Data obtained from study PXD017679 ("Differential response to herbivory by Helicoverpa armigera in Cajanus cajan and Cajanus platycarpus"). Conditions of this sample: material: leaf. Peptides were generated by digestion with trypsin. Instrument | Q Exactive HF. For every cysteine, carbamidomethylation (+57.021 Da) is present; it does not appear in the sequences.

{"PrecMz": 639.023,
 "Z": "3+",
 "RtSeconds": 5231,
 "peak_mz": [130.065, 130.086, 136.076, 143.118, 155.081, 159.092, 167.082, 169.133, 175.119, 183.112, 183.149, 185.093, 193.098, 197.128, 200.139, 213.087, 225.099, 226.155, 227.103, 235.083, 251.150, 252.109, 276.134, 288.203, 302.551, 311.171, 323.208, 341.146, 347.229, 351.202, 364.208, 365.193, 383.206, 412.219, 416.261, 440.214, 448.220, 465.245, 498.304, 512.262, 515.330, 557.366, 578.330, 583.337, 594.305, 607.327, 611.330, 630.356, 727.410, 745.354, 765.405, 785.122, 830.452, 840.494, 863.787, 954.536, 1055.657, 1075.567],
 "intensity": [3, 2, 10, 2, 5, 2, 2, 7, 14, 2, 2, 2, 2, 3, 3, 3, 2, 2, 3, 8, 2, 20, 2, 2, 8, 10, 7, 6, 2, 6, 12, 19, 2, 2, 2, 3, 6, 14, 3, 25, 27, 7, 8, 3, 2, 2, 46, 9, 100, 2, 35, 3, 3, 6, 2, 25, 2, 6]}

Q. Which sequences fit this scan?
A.
1) NHLFVPGPVNIPDQVIR | 99%

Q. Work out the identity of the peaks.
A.
175.12  y1
288.20  y2
515.33  y4
630.36  y5
727.41  y6
364.21  y6++
840.49  y7
954.54  y8
252.11  b2
365.19  b3
512.26  b4
611.33  b5
765.41  b7
383.21  b7++
1075.57  b10
498.30  y4-NH3
235.08  b2-NH3
594.31  b5-NH3
583.34  a5
155.08  internal-PG
169.13  internal-VP-CO
185.09  internal-PD-CO
197.13  internal-VP
213.09  internal-PD
251.15  internal-HL
311.17  internal-PVN
341.15  internal-PDQ
351.20  internal-VPGP
440.21  internal-NIPD
465.25  internal-PGPVN
578.33  internal-PGPVNI

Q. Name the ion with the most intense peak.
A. You are looking at y6 at m/z 727.410, which corresponds to the last 6 residues (PDQVIR), charge 1+.